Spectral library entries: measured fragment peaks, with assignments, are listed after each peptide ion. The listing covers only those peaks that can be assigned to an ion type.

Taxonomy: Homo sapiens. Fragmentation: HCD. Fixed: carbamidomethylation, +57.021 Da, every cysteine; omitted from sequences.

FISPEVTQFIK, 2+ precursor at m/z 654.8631
120.081 417 immonium F
129.102 105 y1-H2O
130.086 38 y1-NH3
147.113 89 y1
157.097 68 int SP-CO
185.092 96 int SP
199.107 46 int PE-CO
201.123 64 int IS
227.103 85 int PE
230.113 28 int TQ
233.165 999 a2
260.197 40 y2
261.160 370 b2
296.124 31 int SPE-H2O
314.135 88 int SPE
326.171 61 int PEV
348.192 137 b3
377.182 30 int TQF
407.265 66 y3
413.205 46 int SPEV
427.220 32 int ISPE
481.271 470 y8++
515.782 51 y9-H2O++
524.788 133 y9++
535.324 61 y4
555.276 33 int PEVTQ
636.371 211 y5
702.345 57 int PEVTQF
735.438 198 y6
846.470 27 y7-H2O
864.483 196 y7
902.468 41 b8
961.535 480 y8
1048.567 695 y9
Confidence: near certain

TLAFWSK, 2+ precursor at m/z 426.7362
120.082 74 immonium F
129.103 79 y1-H2O
130.087 26 y1-NH3
147.114 52 y1
159.092 221 immonium W
187.145 999 a2
191.119 41 int AF-CO
215.140 130 b2
216.135 52 y2-H2O
219.114 45 int AF
234.146 191 y2
246.125 24 int WS-CO
274.120 38 int WS
286.178 14 b3
306.163 21 int FW-CO
334.158 26 int FW
402.216 23 y3-H2O
403.199 19 y3-NH3
405.193 47 int AFW
420.226 211 y3
492.226 46 int AFWS
567.296 114 y4
620.320 25 y5-H2O
638.333 385 y5
751.415 34 y6
Confidence: near certain

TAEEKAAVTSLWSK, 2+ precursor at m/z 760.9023
102.056 59 immonium E
129.103 789 y1-H2O
130.087 111 y1-NH3
145.097 281 a2
147.113 347 y1
159.092 490 immonium W
173.092 694 b2
216.134 155 y2-H2O
234.145 829 y2
240.134 336 int EK-H2O
241.082 71 int EE-H2O
258.145 128 int EK
259.093 219 int EE
302.135 509 b3
369.178 85 int EEK-H2O
387.188 61 int EEK
403.183 76 a4
413.167 58 b4-H2O
420.225 495 y3
431.178 393 b4
458.227 65 int AEEK
533.309 79 y4
542.290 65 b11-H2O++
545.816 173 y10++
559.274 144 b5
601.334 85 y11-H2O++
610.339 227 y11++
612.299 127 b6-H2O
620.341 200 y5
630.310 375 b6
665.854 247 y12-H2O++
674.860 293 y12++
701.347 248 b7
710.378 151 y13++
721.389 388 y6
751.897 256 p-H2O++
800.413 237 b8
820.456 351 y7
891.495 764 y8
901.463 71 b9
962.532 999 y9
1083.567 99 b11-H2O
1090.627 325 y10
1101.581 223 b11
1219.669 170 y11
1287.659 91 b12
Confidence: near certain

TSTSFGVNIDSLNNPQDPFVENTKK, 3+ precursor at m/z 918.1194
120.081 105 immonium F
147.112 103 y1
161.092 181 a2
171.076 119 b2-H2O
189.087 246 b2
272.125 170 b3-H2O
341.144 233 int PQD
359.157 144 b4-H2O
481.768 140 y8++
488.216 132 int QDPF
619.342 143 y5
651.838 518 y11++
718.413 131 y6
923.451 117 y16++
962.529 673 y8
1037.014 365 y18++
1037.515 551 y18++ 13C
1077.561 215 y9
1115.058 607 y20++
1115.561 999 y20++ 13C
1188.596 272 y21++
1232.111 198 y22++
1232.615 511 y22++ 13C
1282.631 310 y23++
1302.669 411 y11
Confidence: near certain

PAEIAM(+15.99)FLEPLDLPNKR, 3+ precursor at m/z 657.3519
120.081 329 immonium F
141.102 143 a2
169.097 165 b2
175.119 101 y1
227.102 37 int EP
233.165 62 int FL-CO
243.134 39 int EI
261.160 39 int FL
298.140 330 b3
314.201 62 y5++
326.170 154 int PLD
366.148 95 int AM(+15.99)F
383.227 81 a4
390.201 32 int FLE
411.222 138 b4
476.783 527 y8++
479.233 33 int IAM(+15.99)F
482.264 139 b5
497.280 38 y4-NH3
514.310 398 y4
532.301 119 y9-H2O++
565.298 66 b6-CH4SO
627.394 497 y5
629.297 308 b6
671.379 34 y11++
712.364 38 b7-CH4SO
742.420 345 y6
776.366 373 b7
780.412 77 y13++
780.914 90 y13++ 13C
825.449 33 b8-CH4SO
855.501 121 y7
889.451 106 b8
952.558 999 y8
1018.496 106 b9
1063.594 36 y9-H2O
1081.604 246 y9
1194.691 70 y10
Confidence: near certain